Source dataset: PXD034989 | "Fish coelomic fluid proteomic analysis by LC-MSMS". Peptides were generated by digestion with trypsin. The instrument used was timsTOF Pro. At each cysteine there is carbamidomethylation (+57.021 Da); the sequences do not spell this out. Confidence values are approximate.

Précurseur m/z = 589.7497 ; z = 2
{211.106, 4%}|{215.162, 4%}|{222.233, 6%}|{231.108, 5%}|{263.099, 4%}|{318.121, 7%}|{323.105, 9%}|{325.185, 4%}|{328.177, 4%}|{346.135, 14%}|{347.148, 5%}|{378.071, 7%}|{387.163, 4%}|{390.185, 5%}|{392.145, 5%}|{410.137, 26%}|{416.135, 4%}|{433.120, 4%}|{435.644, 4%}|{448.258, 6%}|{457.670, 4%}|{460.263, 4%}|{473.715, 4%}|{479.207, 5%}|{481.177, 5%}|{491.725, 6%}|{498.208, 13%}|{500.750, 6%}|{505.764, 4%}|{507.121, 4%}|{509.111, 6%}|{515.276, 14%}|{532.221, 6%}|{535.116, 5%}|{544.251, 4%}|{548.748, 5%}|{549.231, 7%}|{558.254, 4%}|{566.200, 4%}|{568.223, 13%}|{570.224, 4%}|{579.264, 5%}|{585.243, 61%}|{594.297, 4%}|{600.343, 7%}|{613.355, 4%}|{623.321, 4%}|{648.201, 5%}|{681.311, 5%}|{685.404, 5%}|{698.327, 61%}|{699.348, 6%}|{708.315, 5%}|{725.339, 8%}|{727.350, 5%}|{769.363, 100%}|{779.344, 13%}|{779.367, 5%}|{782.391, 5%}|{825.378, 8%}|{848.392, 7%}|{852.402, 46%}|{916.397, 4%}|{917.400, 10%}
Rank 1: DFM[Oxidation]ALSYCR - near certain, 99%
Calculated mass: 1177.4896 Da | Precursor mass error: -4.0 ppm | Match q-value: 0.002 | Protein match: Complement C3 (LOC115177199, A0A674DTC4) | Neutral mass: 1177.485 Da
Assignments: 263.099 b2, 318.121 y2-17, 410.137 b3, 481.177 b4, 498.208 y3, 585.243 y4, 698.327 y5, 769.363 y6, 852.402 y7-64, 916.397 y7